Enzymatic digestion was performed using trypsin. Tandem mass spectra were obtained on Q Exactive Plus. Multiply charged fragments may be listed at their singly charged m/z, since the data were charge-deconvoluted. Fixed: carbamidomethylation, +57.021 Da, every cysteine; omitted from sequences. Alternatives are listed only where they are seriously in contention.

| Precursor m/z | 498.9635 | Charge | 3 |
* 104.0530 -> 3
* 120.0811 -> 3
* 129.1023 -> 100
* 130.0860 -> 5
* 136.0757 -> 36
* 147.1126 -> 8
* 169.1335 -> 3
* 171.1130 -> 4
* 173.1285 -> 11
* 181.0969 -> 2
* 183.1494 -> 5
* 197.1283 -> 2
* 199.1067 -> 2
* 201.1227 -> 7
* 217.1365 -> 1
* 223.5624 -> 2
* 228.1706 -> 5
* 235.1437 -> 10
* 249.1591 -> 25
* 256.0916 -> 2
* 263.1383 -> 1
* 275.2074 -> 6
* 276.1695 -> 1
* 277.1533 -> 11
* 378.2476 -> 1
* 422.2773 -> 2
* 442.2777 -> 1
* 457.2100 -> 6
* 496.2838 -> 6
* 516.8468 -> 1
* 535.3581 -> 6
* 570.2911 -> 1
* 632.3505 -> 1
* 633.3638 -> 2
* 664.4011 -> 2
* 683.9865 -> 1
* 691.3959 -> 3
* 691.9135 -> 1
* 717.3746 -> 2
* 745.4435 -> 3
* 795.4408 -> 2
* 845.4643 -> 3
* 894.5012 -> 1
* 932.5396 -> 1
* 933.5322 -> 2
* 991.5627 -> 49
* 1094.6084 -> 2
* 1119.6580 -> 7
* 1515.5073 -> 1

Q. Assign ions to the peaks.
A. y1-18 (129.1023), y8 (991.5627), Y immonium (136.0757), a2 (249.1591), b2 (277.1533), int YV-28 (235.1437), y1 (147.1126), y9 (1119.6580), y2 (275.2074), y4 (535.3581), int PVME (457.2100), y8^2 (496.2838), y1-17 (130.0860), int VK (228.1706), int PV-28 (169.1335), M immonium (104.0530), F immonium (120.0811), y11^2 (691.3959), y6 (795.4408), y3 (422.2773), y5 (664.4011), int PV (197.1283), int YV (263.1383), int PVMEL (570.2911), y7 (894.5012), int FK (276.1695)

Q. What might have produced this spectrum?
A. IYVKPVMELFKK [99%]

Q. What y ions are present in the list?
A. y1, y2, y3, y4, y5, y6, y7, y8, y9 and y11.

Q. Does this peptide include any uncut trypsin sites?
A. Missed cleavages: 1; C-terminal to K11.

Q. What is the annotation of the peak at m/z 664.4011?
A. m/z 664.4011: y5, the last 5 residues (ELFKK), charge 1+.

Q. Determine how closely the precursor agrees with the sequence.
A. Against the calculated m/z of 498.9633, the error is +0.5 ppm.